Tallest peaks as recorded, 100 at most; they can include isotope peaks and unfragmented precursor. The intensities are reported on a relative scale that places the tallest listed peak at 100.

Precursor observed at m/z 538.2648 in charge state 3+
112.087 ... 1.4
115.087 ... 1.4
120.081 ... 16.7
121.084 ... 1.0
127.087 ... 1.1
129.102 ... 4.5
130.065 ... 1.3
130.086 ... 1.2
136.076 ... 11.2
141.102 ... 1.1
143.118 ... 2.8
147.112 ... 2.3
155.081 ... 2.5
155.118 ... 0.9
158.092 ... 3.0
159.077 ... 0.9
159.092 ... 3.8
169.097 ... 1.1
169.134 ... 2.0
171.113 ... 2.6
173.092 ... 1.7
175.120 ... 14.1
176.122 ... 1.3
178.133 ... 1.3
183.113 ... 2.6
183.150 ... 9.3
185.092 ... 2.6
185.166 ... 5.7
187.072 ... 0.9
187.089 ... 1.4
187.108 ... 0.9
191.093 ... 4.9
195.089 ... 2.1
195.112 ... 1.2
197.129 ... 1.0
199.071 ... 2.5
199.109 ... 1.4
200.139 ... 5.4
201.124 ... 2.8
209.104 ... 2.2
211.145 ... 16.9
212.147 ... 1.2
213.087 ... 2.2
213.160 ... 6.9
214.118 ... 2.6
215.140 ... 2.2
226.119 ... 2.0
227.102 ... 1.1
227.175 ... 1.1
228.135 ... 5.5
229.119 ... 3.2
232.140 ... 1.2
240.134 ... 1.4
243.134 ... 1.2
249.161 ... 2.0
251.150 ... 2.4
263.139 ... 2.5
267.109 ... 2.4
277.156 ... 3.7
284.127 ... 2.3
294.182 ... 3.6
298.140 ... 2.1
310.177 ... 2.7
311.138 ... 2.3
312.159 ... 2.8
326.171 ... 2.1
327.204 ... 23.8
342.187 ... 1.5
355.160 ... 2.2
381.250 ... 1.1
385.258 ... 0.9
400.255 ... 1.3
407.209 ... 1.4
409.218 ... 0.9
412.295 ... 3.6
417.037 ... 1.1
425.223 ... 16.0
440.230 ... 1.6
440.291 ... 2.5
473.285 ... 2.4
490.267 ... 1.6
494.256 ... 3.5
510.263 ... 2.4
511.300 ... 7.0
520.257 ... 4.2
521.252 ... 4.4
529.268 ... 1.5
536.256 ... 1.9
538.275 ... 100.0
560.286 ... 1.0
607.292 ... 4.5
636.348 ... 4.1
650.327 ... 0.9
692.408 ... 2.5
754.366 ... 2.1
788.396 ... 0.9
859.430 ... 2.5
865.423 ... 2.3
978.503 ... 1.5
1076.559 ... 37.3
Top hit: HPLPDLDAFAETMR
ID confidence: 90%
Modifications: none
Precursor error: +0.6 ppm
Bonds covered: 7 of 13
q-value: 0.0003
Order taken from the database: H1-D5, L6-D7, T12-M13
Annotation: 112.087 [R-NH3 immonium], 120.081 [F immonium], 121.084 [F immonium isotope], 158.092 [y1-NH3], 175.120 [y1], 176.122 [y1 isotope], 407.209 [y3], 536.256 [y4], 560.286 [b5], 607.292 [y5], 754.366 [y6], 788.396 [b7], 859.430 [b8]

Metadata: Sample species: Streptomyces rimosus subsp. rimosus. Experimental condition: material: cells. Digestion enzyme: trypsin. Spectra from Q Exactive HF. Multiply charged fragments may be listed at their singly charged m/z, since the data were charge-deconvoluted.